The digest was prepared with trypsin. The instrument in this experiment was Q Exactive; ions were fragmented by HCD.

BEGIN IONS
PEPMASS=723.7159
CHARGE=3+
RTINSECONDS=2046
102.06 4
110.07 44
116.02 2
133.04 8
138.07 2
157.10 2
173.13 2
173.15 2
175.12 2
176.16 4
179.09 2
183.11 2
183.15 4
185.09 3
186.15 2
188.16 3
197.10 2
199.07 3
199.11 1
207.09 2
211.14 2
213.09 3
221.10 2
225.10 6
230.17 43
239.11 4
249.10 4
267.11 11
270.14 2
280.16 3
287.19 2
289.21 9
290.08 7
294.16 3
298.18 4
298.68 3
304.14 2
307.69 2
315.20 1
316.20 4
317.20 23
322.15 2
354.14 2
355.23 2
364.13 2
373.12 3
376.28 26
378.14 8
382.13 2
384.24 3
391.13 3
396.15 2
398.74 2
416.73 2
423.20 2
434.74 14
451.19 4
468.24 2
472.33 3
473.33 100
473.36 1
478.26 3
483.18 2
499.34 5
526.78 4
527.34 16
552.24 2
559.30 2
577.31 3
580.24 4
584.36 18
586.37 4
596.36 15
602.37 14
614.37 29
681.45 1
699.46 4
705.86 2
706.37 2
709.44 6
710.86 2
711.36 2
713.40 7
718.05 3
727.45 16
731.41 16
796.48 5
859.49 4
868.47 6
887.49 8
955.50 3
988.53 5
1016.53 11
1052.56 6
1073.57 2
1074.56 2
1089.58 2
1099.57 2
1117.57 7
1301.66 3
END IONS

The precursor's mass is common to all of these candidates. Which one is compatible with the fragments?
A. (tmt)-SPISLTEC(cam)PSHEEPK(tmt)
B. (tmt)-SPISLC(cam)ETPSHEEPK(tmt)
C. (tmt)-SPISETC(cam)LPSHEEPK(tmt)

B

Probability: 99%
Annotated peaks: 102.06 Imm-E; 110.07 Imm-H; 133.04 Imm-C(cam); 157.10 int(PS-CO); 183.15 int(PI-CO); 185.09 int(PS); 197.10 int(SH-CO); 199.11 int(TP); 207.09 int(SH-H2O); 211.14 int(PI); 225.10 int(SH); 230.17 whole tag; 239.11 int(HE-CO); 249.10 int(HE-H2O); 267.11 int(HE); 280.16 int(PIS-H2O); 289.21 a1; 290.08 int(C(cam)E); 298.18 int(PIS); 304.14 int(PSH-H2O); 317.20 b1; 322.15 int(PSH); 354.14 int(SHE); 373.12 int(C(cam)ET-H2O); 376.28 y1; 378.14 int(HEE-H2O); 391.13 int(C(cam)ET); 396.15 int(HEE); 423.20 int(TPSH); 434.74 y5^2; 451.19 int(PSHE); 473.33 y2; 478.26 y6^2; 483.18 int(SHEE); 499.34 a3; 526.78 y7^2; 527.34 b3; 577.31 y8^2; 580.24 int(PSHEE); 584.36 y3-H2O; 586.37 a4; 596.36 b4-H2O; 602.37 y3; 614.37 b4; 699.46 a5; 709.44 b5-H2O; 710.86 b11-H2O^2; 711.36 b11-H2O^2 13C; 713.40 y4-H2O; 727.45 b5; 731.41 y4; 859.49 a6; 868.47 y5; 887.49 b6; 955.50 y6; 988.53 a7; 1016.53 b7; 1052.56 y7; 1089.58 a8; 1099.57 b8-H2O; 1117.57 b8; 1301.66 b10